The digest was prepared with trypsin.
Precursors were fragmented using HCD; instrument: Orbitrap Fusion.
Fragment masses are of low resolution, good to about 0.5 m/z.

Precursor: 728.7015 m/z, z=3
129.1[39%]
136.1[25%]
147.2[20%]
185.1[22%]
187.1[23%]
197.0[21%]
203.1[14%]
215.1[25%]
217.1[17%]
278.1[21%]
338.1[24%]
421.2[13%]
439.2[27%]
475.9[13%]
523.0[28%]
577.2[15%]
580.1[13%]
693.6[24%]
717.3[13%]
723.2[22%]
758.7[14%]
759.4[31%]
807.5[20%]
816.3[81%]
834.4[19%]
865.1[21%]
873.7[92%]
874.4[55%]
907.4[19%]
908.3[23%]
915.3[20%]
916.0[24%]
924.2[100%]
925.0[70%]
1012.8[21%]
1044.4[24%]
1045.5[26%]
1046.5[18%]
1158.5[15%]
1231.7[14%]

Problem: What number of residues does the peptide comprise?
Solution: Number of residues: 19.

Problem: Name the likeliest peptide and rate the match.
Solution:
#1 [Gln->pyro-Glu]-QLLTDNMDILHAMKDALMK	secure, 99%

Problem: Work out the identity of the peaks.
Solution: 129.1 -> y1-H2O, 147.2 -> y1, 197.0 -> a2, 278.1 -> y2, 338.1 -> b3, 421.2 -> b4-H2O, 439.2 -> b4, 523.0 -> y9++, 577.2 -> y5, 693.6 -> y12++, 816.3 -> y14++, 873.7 -> y15++, 907.4 -> y8, 924.2 -> y16++, 1044.4 -> y9

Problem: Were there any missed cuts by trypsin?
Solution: 1 skipped, after K14.

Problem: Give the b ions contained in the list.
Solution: b3 and b4.

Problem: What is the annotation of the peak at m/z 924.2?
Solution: m/z 924.2 is labelled y16++, which refers to the last 16 residues (TDNMDILHAMKDALMK), charge 2+.